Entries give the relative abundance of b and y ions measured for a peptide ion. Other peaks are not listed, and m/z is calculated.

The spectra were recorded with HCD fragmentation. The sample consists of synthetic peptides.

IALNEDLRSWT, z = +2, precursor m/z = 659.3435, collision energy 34
[120.066, 10] y1
[185.128, 100] b2
[298.213, 7] b3
[306.145, 3] y2
[393.177, 1] y3
[412.255, 2] b4
[463.259, 1] b8 2+
[506.775, 1] b9 2+
[510.741, 1] y8 2+
[541.298, 1] b5
[549.278, 15] y4
[567.283, 1] y9 2+
[656.325, 1] b6
[662.362, 59] y5
[777.389, 29] y6
[906.432, 26] y7
[925.510, 3] b8
[1012.542, 4] b9
[1020.474, 58] y8
[1133.559, 35] y9
[1198.621, 1] b10
[1204.596, 23] y10

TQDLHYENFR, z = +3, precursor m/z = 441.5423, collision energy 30
[175.119, 19] y1
[230.114, 12] b2
[283.140, 4] y4 2+
[322.187, 8] y2
[345.140, 5] b3
[364.672, 4] y5 2+
[433.201, 100] y6 2+
[436.230, 24] y3
[489.743, 33] y7 2+
[547.257, 56] y8 2+
[565.273, 44] y4
[611.286, 12] y9 2+
[728.336, 95] y5
[865.395, 19] y6

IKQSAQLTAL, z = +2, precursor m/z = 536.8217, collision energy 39
[132.102, 100] y1
[203.139, 79] y2
[242.186, 17] b2
[304.187, 7] y3
[328.690, 8] b6 2+
[370.245, 15] b3
[457.277, 7] b4
[471.274, 4] b9 2+
[528.314, 19] b5
[545.329, 9] y5
[656.373, 40] b6
[769.457, 11] b7

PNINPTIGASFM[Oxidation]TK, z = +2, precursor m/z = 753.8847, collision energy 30
[147.113, 9] y1
[212.103, 100] b2
[248.160, 4] y2
[325.187, 41] b3
[395.196, 6] y3
[439.230, 42] b4
[534.773, 9] y10 2+
[536.283, 2] b5
[542.264, 4] y4
[591.795, 3] y11 2+
[629.296, 9] y5
[637.330, 3] b6
[700.333, 8] y6
[750.414, 3] b7
[757.355, 38] y7
[870.439, 11] y8
[965.505, 2] b10
[971.487, 9] y9
[1068.539, 60] y10
[1182.582, 24] y11
[1295.666, 10] y12

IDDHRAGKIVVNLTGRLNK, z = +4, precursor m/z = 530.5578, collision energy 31
[131.081, 5] y2 2+
[147.113, 64] y1
[229.118, 14] b2
[261.156, 12] y2
[344.709, 9] y6 2+
[440.246, 9] b12 3+
[447.233, 21] b8 2+
[458.272, 12] y8 2+
[503.775, 11] b9 2+
[507.806, 16] y9 2+
[511.623, 10] b14 3+
[553.309, 20] b10 2+
[557.341, 13] y10 2+
[587.362, 38] y5
[592.695, 38] y16 3+
[602.844, 10] b11 2+
[613.883, 9] y11 2+
[631.038, 32] y17 3+
[658.373, 22] b18 3+
[659.865, 32] b12 2+
[669.380, 100] y18 3+
[688.410, 51] y6
[716.407, 12] b13 2+
[801.494, 11] y7
[915.537, 15] y8
[1014.605, 7] y9

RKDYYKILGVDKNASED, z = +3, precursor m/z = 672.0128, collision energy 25
[134.045, 13] y1
[263.087, 10] y2
[350.119, 10] y3
[400.230, 10] b3
[427.730, 38] b6 2+
[484.272, 100] b7 2+
[540.814, 100] b8 2+
[569.324, 25] b9 2+
[618.859, 24] b10 2+
[644.841, 5] y12 2+
[676.372, 11] b11 2+
[726.357, 13] b5
[740.420, 5] b12 2+
[778.321, 17] y7
[797.441, 7] b13 2+
[807.904, 6] y14 2+
[832.960, 23] b14 2+
[854.452, 19] b6
[876.476, 26] b15 2+
[877.390, 9] y8
[934.411, 61] y9
[940.997, 10] b16 2+
[1047.495, 34] y10
[1160.579, 6] y11

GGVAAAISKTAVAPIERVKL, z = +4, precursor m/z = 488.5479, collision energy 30
[115.050, 1] b2
[132.102, 25] y1
[214.119, 18] b3
[260.197, 10] y2
[285.156, 16] b4
[356.193, 14] b5
[427.230, 5] b6
[427.777, 100] y7 2+
[463.295, 23] y8 2+
[471.293, 11] y13 3+
[508.987, 10] y14 3+
[512.829, 3] y9 2+
[515.366, 4] y4
[532.666, 13] y15 3+
[540.314, 5] b7
[548.348, 3] y10 2+
[556.345, 42] y16 3+
[598.872, 10] y11 2+
[644.409, 20] y5
[662.919, 9] y12 2+
[706.435, 22] y13 2+
[757.493, 13] y6
[762.977, 17] y14 2+
[798.496, 21] y15 2+
[834.014, 27] y16 2+
[854.546, 88] y7
[925.583, 20] y8
[1024.651, 6] y9
[1026.594, 7] b12
[1095.688, 3] y10
[1196.736, 5] y11

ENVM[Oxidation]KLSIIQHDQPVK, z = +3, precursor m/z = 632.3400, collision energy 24
[147.113, 94] y1
[244.093, 62] b2
[343.161, 15] b3
[343.234, 33] y3
[362.193, 27] y6 2+
[426.222, 24] y7 2+
[471.293, 30] y4
[482.764, 40] y8 2+
[539.306, 41] y9 2+
[582.822, 42] y10 2+
[586.320, 45] y5
[586.821, 24] b10 2+
[618.292, 18] b5
[639.364, 33] y11 2+
[655.350, 21] b11 2+
[703.412, 41] y12 2+
[712.864, 49] b12 2+
[723.378, 81] y6
[776.893, 100] b13 2+
[818.408, 31] b7
[825.419, 20] b14 2+
[826.464, 47] y14 2+
[851.437, 65] y7
[874.954, 60] b15 2+
[931.492, 34] b8
[964.521, 22] y8